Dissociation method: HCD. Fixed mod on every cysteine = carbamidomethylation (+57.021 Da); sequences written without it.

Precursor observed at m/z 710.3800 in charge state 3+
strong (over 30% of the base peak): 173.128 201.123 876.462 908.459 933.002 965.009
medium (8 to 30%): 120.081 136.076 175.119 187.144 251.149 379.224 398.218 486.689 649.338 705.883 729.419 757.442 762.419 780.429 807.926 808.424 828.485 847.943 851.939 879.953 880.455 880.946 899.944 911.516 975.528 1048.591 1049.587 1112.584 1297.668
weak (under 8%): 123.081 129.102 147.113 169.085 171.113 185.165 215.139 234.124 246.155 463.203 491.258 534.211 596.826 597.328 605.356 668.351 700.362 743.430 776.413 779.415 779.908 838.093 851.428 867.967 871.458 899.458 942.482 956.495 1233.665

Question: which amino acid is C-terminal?
Arginine, i.e. R.

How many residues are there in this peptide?
It has 20 residues.

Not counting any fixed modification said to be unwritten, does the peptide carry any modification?
Yes. Mods: oxidation on M13.

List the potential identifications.
TVIGGSGFLGQHM(+15.99)VEQLLAR (prob. 0.99)

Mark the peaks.
120.081 Imm-F
171.113 int(IG)
173.128 a2
175.119 y1
201.123 b2
246.155 y2
649.338 y11^2
705.883 y12^2
729.419 y6
779.415 y13^2
807.926 y14^2
808.424 y14^2 isotope
828.485 y7
851.428 y15^2
871.458 b10-H2O
876.462 y17-CH4SO^2
879.953 y16^2
880.455 y16^2 isotope
899.458 y17-H2O^2
899.944 y17-NH3^2
908.459 y17^2
933.002 y18-CH4SO^2
942.482 b18^2
956.495 y18-NH3^2
965.009 y18^2
975.528 y8
1048.591 y9-CH4SO
1049.587 y9-CH4SO isotope
1112.584 y9
1233.665 y11-CH4SO
1297.668 y11

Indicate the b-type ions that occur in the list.
b2 and b18.

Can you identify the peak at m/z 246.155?
The annotation at m/z 246.155 is y2, which stands for the last 2 residues (AR), charge 1+.